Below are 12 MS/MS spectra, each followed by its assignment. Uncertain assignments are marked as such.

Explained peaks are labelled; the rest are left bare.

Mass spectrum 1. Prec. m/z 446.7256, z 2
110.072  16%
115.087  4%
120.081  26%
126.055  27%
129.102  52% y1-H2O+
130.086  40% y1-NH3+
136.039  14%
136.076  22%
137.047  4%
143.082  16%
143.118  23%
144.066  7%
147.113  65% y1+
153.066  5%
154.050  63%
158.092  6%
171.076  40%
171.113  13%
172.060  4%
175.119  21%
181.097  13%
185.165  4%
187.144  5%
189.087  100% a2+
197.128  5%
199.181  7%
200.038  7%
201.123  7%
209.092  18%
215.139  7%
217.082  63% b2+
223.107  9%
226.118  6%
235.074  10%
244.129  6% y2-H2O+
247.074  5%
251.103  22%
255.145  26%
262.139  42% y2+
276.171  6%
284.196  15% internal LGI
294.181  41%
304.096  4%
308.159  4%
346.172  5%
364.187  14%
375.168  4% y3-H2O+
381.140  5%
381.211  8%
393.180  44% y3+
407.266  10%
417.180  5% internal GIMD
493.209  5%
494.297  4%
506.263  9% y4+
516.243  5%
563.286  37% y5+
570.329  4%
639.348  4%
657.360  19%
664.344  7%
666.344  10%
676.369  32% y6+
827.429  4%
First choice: SELGIMDK, 0.98
Bonds covered: 6 of 7; Measured neutral mass: 891.437 Da

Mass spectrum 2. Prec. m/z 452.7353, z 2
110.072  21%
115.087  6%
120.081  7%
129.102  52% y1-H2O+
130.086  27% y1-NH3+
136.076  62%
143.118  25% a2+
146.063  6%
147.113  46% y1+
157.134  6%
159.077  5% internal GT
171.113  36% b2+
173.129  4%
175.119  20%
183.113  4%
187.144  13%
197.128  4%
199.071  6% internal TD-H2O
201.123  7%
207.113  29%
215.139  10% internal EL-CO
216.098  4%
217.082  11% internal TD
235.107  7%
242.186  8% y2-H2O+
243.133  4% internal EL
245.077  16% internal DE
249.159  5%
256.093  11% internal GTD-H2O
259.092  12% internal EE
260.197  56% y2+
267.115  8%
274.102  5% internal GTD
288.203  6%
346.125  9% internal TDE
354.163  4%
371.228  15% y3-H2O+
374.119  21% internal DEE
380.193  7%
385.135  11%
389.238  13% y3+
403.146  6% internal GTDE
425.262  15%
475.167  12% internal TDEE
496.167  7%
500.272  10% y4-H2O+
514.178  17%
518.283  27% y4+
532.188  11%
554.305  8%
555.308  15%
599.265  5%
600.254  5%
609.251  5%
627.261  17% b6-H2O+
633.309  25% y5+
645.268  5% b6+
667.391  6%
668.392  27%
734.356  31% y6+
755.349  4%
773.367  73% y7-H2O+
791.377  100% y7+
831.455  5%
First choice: LGTDEELK, 0.99
Bonds covered: 7 of 7; Measured neutral mass: 903.456 Da

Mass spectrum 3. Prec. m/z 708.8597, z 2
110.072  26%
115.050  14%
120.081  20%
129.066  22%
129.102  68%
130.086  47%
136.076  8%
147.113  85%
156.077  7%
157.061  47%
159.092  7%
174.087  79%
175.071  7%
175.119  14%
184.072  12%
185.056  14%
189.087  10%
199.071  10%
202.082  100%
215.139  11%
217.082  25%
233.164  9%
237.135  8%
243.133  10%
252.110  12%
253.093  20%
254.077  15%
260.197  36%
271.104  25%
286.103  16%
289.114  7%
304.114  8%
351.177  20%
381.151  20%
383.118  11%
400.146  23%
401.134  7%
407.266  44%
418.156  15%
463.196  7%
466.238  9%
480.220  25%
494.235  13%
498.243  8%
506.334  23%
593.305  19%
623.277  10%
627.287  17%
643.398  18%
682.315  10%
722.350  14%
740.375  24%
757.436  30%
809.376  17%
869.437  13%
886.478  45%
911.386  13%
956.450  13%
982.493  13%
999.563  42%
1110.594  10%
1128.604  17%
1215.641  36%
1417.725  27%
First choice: unassigned
Measured neutral mass: 1415.705 Da

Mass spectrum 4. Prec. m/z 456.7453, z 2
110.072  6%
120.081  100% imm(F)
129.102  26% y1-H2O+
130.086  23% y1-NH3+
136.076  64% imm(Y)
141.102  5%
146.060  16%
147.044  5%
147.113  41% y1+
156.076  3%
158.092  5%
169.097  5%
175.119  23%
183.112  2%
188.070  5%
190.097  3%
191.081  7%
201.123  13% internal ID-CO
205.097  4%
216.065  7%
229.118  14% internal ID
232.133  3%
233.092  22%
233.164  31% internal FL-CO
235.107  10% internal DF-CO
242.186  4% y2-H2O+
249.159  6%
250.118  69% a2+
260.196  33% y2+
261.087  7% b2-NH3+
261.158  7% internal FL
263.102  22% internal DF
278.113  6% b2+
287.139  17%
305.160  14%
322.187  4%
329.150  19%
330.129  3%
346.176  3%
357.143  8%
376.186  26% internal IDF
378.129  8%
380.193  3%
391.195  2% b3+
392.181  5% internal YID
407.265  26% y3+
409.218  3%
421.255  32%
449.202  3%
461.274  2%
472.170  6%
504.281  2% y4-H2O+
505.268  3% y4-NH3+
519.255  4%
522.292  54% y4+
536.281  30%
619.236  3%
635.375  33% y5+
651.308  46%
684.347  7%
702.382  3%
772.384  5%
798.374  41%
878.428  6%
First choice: NYIDFLK, 0.55 or NYIDFIK, 0.30
The sequence fits with Ile and with Leu.
Measured neutral mass: 911.476 Da

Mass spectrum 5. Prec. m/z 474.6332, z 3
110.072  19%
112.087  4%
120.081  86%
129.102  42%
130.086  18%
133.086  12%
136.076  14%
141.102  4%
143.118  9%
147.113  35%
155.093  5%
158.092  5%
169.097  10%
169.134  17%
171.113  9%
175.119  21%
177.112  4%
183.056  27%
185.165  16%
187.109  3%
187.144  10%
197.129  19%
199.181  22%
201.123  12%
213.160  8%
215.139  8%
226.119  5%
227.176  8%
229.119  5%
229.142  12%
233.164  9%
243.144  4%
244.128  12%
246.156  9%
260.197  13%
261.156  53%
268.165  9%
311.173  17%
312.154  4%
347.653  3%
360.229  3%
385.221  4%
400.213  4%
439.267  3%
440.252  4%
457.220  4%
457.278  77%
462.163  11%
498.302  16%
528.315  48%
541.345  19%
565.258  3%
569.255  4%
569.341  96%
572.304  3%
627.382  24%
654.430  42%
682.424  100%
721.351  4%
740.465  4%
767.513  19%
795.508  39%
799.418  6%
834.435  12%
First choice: no peptide assigned
Measured neutral mass: 1420.878 Da

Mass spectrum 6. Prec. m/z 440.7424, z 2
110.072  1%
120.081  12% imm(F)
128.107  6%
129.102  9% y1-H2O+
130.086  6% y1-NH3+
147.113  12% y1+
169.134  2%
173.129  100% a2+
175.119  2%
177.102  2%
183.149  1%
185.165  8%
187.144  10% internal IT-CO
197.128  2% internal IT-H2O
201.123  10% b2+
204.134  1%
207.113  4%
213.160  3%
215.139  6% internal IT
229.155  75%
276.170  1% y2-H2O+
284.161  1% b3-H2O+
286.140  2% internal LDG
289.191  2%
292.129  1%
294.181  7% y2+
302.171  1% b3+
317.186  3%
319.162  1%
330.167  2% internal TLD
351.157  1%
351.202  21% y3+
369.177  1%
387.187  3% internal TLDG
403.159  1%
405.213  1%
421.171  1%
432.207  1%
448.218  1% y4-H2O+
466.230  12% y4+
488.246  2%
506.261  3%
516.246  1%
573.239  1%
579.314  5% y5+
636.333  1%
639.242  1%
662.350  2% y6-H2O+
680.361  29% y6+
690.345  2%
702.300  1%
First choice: SITLDGFK, 0.98
Bonds covered: 6 of 7; Measured neutral mass: 879.470 Da

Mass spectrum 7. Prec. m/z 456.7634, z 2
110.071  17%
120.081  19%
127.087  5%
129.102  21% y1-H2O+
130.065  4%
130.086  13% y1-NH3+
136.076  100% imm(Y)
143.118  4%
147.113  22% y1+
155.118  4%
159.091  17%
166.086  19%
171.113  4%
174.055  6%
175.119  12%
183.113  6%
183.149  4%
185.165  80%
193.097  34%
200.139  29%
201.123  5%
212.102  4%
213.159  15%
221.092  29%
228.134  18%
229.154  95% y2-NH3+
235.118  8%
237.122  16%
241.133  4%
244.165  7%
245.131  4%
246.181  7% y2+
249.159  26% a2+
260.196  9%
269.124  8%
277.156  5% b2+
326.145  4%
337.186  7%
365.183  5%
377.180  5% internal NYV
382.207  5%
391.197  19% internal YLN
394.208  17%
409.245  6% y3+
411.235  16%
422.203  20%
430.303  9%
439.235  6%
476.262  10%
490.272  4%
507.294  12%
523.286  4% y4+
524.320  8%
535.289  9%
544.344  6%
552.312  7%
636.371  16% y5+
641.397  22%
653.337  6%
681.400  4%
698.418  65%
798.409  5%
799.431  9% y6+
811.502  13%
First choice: LYLNYVK, 0.95
Bonds covered: 6 of 6; Measured neutral mass: 911.512 Da

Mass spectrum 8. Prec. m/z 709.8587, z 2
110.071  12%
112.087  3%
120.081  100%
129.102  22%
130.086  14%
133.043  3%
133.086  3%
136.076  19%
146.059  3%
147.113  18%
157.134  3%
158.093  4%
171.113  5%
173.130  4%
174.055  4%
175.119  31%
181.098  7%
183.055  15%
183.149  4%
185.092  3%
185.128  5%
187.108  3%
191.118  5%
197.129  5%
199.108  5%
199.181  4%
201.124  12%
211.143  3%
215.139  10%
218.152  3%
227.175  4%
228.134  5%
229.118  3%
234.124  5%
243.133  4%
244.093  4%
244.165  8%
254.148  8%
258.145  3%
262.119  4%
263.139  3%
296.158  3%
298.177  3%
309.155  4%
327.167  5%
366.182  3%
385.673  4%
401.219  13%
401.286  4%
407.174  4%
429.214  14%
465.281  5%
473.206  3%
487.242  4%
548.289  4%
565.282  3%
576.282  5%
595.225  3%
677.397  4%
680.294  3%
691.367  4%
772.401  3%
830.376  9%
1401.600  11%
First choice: not identified
Measured neutral mass: 1417.703 Da

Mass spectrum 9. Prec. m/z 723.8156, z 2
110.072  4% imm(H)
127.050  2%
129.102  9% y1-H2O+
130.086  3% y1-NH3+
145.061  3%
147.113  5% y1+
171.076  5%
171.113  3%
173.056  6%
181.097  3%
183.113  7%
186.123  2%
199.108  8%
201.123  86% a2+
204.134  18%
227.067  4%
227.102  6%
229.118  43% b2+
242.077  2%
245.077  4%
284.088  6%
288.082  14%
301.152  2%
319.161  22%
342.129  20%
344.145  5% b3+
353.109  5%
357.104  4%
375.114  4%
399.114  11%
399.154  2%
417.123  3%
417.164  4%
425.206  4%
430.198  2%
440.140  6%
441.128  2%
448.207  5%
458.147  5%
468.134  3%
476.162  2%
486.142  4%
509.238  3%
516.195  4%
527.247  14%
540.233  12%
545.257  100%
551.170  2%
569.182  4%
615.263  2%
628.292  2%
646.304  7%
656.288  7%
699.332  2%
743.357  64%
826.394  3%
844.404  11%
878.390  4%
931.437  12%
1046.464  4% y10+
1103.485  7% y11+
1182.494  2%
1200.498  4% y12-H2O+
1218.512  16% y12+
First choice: EVDGC(+57.02)ASHQAGSTK, 0.30
Measured neutral mass: 1445.617 Da

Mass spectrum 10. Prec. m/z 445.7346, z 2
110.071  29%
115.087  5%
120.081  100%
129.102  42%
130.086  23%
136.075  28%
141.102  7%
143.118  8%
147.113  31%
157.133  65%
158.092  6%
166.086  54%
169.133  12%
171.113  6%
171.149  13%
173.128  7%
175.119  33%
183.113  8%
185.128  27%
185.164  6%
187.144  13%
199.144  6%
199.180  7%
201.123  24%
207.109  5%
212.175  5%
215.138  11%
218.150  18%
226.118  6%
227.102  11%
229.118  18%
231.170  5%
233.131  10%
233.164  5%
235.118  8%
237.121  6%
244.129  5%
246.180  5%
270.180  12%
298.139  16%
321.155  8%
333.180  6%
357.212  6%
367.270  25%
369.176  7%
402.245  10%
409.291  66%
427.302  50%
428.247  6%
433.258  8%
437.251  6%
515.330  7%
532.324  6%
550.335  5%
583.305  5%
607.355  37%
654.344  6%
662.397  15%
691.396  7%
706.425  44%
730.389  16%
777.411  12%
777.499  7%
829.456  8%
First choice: unidentified
Measured neutral mass: 889.455 Da

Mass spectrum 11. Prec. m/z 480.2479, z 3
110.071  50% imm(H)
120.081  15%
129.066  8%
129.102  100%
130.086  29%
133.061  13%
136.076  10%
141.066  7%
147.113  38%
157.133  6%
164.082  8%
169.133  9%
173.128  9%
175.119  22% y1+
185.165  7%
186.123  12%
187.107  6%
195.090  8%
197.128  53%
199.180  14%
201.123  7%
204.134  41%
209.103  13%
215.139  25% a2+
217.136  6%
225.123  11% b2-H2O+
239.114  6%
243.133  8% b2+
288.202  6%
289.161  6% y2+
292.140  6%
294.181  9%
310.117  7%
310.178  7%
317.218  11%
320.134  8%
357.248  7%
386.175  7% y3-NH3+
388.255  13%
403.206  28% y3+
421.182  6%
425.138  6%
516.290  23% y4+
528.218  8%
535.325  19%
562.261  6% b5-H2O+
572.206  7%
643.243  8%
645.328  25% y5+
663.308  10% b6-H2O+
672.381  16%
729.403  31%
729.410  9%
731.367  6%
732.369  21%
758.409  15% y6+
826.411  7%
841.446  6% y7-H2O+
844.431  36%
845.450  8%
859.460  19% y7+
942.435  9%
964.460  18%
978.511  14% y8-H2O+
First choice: ELEAHTIEINNR, 0.99
Bonds covered: 8 of 11; Measured neutral mass: 1437.722 Da

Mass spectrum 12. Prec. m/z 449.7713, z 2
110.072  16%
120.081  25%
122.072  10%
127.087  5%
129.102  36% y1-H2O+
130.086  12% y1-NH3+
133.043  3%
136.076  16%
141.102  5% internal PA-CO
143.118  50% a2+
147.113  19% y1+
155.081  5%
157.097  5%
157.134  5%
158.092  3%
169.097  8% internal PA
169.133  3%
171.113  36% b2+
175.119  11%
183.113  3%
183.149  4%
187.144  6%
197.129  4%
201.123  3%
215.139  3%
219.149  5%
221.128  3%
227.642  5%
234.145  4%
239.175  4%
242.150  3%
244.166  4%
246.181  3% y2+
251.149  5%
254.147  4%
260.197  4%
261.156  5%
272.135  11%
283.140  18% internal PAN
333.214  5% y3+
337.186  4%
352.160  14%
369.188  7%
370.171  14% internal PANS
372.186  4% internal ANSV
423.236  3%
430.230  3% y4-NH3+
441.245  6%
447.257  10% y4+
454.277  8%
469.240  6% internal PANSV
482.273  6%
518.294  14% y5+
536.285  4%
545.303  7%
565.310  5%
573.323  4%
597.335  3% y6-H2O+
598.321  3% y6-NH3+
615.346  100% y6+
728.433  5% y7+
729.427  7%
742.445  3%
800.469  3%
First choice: GLLPANSVK, 0.99
Bonds covered: 7 of 8; Measured neutral mass: 897.528 Da

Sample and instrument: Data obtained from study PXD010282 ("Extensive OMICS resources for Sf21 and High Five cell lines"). Species listed for the study: Spodoptera frugiperda and Trichoplusia ni. The proteins were cleaved with trypsin. These are deconvoluted peaks, so an ion of higher charge, the precursor included, can appear at its 1+ m/z.